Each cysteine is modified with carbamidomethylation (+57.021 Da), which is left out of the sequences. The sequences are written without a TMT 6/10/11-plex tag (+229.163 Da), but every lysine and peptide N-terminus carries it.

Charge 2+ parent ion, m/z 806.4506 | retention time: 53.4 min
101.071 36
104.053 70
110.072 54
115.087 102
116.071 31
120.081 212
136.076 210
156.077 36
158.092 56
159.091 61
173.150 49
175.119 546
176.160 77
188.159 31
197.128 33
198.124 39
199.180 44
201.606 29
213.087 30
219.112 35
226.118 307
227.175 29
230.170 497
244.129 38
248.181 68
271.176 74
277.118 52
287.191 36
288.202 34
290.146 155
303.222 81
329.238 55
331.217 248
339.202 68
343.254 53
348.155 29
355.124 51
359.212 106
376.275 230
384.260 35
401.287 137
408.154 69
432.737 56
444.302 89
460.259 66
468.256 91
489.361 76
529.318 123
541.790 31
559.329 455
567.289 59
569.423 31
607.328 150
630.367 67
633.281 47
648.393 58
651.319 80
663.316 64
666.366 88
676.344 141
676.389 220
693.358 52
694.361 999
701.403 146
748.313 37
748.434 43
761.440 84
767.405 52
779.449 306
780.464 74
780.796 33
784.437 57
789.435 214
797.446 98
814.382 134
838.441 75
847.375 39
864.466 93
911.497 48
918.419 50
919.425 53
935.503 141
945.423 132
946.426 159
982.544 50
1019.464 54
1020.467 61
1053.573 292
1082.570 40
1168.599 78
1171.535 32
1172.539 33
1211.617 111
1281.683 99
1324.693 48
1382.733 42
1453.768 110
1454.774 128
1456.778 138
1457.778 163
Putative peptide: TLDAAYAFELIR
Certainty: 0.99
Modifications: only the fixed ones | Chemical formula: C72[13C]4H119N16[15N]O21 | Theoretical neutral mass: 1610.8871 Da | Bond coverage: 11 of 11 | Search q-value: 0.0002 | Order not fixed by the main ion series: none
Fragment assignments: 175.119 (y1), 230.170 (cleaved tag), 559.329 (b3), 1053.573 (y9), 331.217 (b1), 120.081 (immonium F), 136.076 (immonium Y), 701.403 (b5), 935.503 (b7), 401.287 (y3), 1211.617 (b9), 1281.683 (y11), 797.446 (parent-H2O²⁺), 864.466 (b6), 444.302 (b2), 303.222 (a1), 1168.599 (y10), 271.176 (y2-NH3), 630.367 (b4), 158.092 (y1-NH3), 982.544 (y8), 1324.693 (b10), 911.497 (y7), 748.434 (y6), 1082.570 (b8), 384.260 (y3-NH3), 288.202 (y2), 348.155 (internal-AFE)

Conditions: The sample was prepared from Oceanidesulfovibrio marinus. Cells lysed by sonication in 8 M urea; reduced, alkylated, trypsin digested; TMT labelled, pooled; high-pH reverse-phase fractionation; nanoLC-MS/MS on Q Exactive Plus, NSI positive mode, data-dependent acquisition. Sample conditions: run type: fraction series; strain: CS1; material: cells. Protein digestion was performed with trypsin. Fragmentation: HCD; instrument: Q Exactive Plus.